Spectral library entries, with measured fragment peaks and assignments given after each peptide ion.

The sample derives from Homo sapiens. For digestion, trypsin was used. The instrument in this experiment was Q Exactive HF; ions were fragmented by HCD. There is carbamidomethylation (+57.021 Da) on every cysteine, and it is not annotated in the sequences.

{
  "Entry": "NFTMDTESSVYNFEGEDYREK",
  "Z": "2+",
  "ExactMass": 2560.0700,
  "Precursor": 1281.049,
  "MZ": [234.124, 262.119, 345.155, 348.123, 363.167, 383.157, 476.194, 595.321, 609.236, 647.343, 710.340, 775.354, 803.347, 821.310, 839.324, 896.411, 900.399, 976.932, 977.401, 981.411, 1025.454, 1026.444, 1094.464, 1100.463, 1150.500, 1151.472, 1167.515, 1172.523, 1176.590, 1225.112, 1246.273, 1246.609, 1246.947, 1263.534, 1264.581, 1266.586, 1269.546, 1272.050, 1272.544, 1273.624, 1286.567, 1288.589, 1322.166, 1370.692, 1388.746, 1432.609, 1434.657, 1449.632, 1467.740, 1503.786, 1535.733, 1548.702, 1635.738, 1705.743, 1722.769, 1851.829, 1852.810, 1889.882, 1952.864, 1954.832, 2067.880, 2198.941, 2200.829, 2300.001],
  "RelativeIntensity": [31, 42, 26, 11, 26, 17, 9, 71, 11, 15, 16, 35, 89, 10, 10, 58, 15, 18, 17, 9, 31, 12, 14, 12, 18, 13, 19, 38, 12, 23, 36, 61, 51, 15, 10, 19, 10, 15, 35, 43, 55, 11, 23, 33, 15, 11, 16, 100, 10, 10, 9, 30, 37, 10, 64, 27, 24, 16, 34, 9, 31, 19, 9, 10],
  "label": ["a2", "b2", "b3-18", "TMD internal", "b3", "", "b4-18", "y4", "b5", "", "y5", "", "", "b7-18", "b7", "y7", "", "y16^2", "", "", "y8", "", "b10-18", "", "y19^2", "", "", "y9", "", "", "", "", "", "", "", "", "y10-17", "precursor-18^2", "precursor-17^2", "", "y10", "", "", "", "", "y11-17", "", "y11", "", "", "", "y12", "y13", "y14-17", "y14", "y15", "", "", "y16", "", "y17", "y18", "", "y19"]
}
Estimated probability: 0.99

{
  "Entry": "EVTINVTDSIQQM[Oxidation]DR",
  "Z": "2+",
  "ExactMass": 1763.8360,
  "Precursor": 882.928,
  "MZ": [129.102, 136.076, 147.112, 175.119, 183.113, 186.124, 187.145, 201.123, 205.465, 211.108, 214.120, 215.140, 228.134, 229.118, 294.146, 312.156, 329.183, 330.166, 331.202, 397.246, 425.241, 428.252, 437.183, 439.276, 490.271, 491.266, 502.308, 507.293, 508.299, 524.366, 539.284, 540.268, 557.292, 565.238, 621.378, 629.301, 638.358, 639.389, 656.361, 693.299, 712.451, 713.448, 806.387, 829.418, 839.440, 864.540, 865.396, 865.571, 874.929, 893.414, 944.445, 1008.441, 1045.490, 1102.532, 1109.490, 1144.557, 1208.562, 1258.611, 1305.582, 1322.604, 1371.701, 1435.696, 1436.705, 1536.734],
  "RelativeIntensity": [17, 9, 10, 27, 10, 8, 18, 28, 9, 9, 10, 12, 13, 20, 19, 54, 25, 31, 18, 12, 20, 8, 8, 9, 9, 11, 8, 8, 10, 8, 9, 10, 8, 18, 9, 9, 12, 15, 8, 24, 14, 16, 10, 19, 7, 8, 12, 14, 7, 31, 18, 34, 54, 8, 100, 20, 29, 47, 10, 64, 9, 8, 8, 8],
  "label": ["", "", "", "y1", "", "NV-28 internal", "TI-28 internal", "a2", "", "b2-18", "NV internal", "TI internal", "IN internal", "b2", "", "b3-18", "TIN internal", "b3", "", "", "b4-18", "VTIN internal", "y3", "", "", "", "", "", "", "", "b5-18", "b5-17", "b5", "y4", "", "y5-64", "b6-18", "", "b6", "y5", "", "", "y6", "y7-64", "", "", "", "", "", "y7", "y8-64", "y8", "y9-64", "", "y9", "y10-64", "y10", "y11-64", "y11-17", "y11", "", "y12", "y12 M+1", "y13"]
}
Estimated probability: 0.99

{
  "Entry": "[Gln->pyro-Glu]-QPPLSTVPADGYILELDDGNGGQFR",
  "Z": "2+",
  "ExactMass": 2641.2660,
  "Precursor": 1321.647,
  "MZ": [183.150, 185.165, 187.071, 201.124, 209.092, 211.144, 212.103, 233.129, 261.124, 278.151, 280.165, 284.124, 298.177, 306.145, 322.188, 363.203, 381.213, 389.182, 391.236, 419.229, 476.216, 488.251, 504.209, 506.263, 564.291, 571.288, 589.300, 590.312, 617.294, 688.369, 730.384, 735.354, 779.954, 850.379, 859.417, 860.425, 932.493, 965.408, 969.449, 969.963, 1045.558, 1078.494, 1080.511, 1190.532, 1207.539, 1209.562, 1304.622, 1313.649, 1433.714, 1434.718, 1597.762, 1653.798, 1654.796, 1769.845, 1918.917, 1919.916, 1920.892, 1921.863, 1936.947, 1937.917, 1939.870, 2036.975, 2138.008, 2139.084],
  "RelativeIntensity": [18, 3, 3, 3, 4, 6, 3, 7, 3, 3, 5, 4, 6, 10, 3, 6, 4, 6, 24, 36, 4, 5, 6, 13, 5, 17, 12, 7, 6, 14, 3, 21, 3, 13, 3, 3, 3, 11, 6, 4, 3, 12, 3, 3, 12, 4, 3, 3, 7, 9, 3, 10, 18, 6, 3, 9, 9, 3, 33, 100, 11, 6, 3, 3],
  "label": ["", "", "", "", "b2", "", "", "", "", "a3", "PLS-18 internal", "PAD internal", "PLS internal", "b3", "y2", "", "", "", "a4", "b4", "", "b5-18", "PADGY internal", "b5", "y5", "", "b6-18", "", "PADGYI internal", "b7-18", "", "y7", "", "y8", "", "", "", "y9", "", "", "", "y10", "", "", "y11", "", "", "", "y13", "y13 M+1", "", "y15", "y15 M+1", "", "", "", "", "", "", "", "", "", "", ""]
}
Estimated probability: 0.99

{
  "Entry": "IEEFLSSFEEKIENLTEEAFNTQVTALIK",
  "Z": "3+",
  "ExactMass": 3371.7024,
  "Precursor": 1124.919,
  "MZ": [243.134, 259.092, 260.197, 298.176, 324.230, 372.178, 373.283, 383.266, 406.160, 411.261, 444.319, 452.288, 470.302, 491.248, 519.247, 524.350, 542.356, 545.366, 565.373, 583.384, 588.271, 629.391, 632.332, 644.435, 680.440, 772.502, 793.520, 851.449, 873.552, 906.605, 970.573, 987.588, 1064.510, 1117.631, 1134.656, 1177.579, 1201.673, 1205.694, 1210.625, 1275.669, 1276.172, 1327.687, 1334.734, 1339.657, 1362.679, 1363.221, 1363.645, 1371.216, 1371.707, 1372.188, 1374.245, 1374.728, 1428.674, 1452.730, 1463.774, 1501.761, 1547.812, 1564.838, 1566.769, 1581.778, 1678.874, 1695.825, 1791.916, 2047.095],
  "RelativeIntensity": [61, 20, 24, 14, 18, 51, 16, 35, 25, 30, 16, 25, 22, 15, 37, 16, 100, 39, 17, 22, 15, 42, 19, 23, 16, 26, 55, 17, 41, 53, 19, 77, 17, 18, 98, 22, 16, 61, 16, 16, 35, 15, 57, 17, 24, 14, 14, 14, 38, 26, 20, 20, 15, 22, 46, 15, 14, 50, 28, 21, 16, 17, 15, 18],
  "label": ["b2", "EE internal", "y2", "", "", "b3", "y3", "", "EEF internal", "", "y4", "", "", "a4", "b4", "", "", "y5", "", "", "", "", "b5", "y6", "", "y7", "", "", "y8", "", "y9-17", "y9", "b9-18", "y10-17", "y10", "", "", "y11", "y21^2", "y22-17^2", "y22-17^2 M+1", "y23^2", "y12", "b11", "y24-17^2", "", "", "y24^2", "y24^2 M+1", "", "", "", "", "b12", "y13", "", "y14-17", "y14", "", "b13", "", "b14", "", ""]
}
Estimated probability: 0.99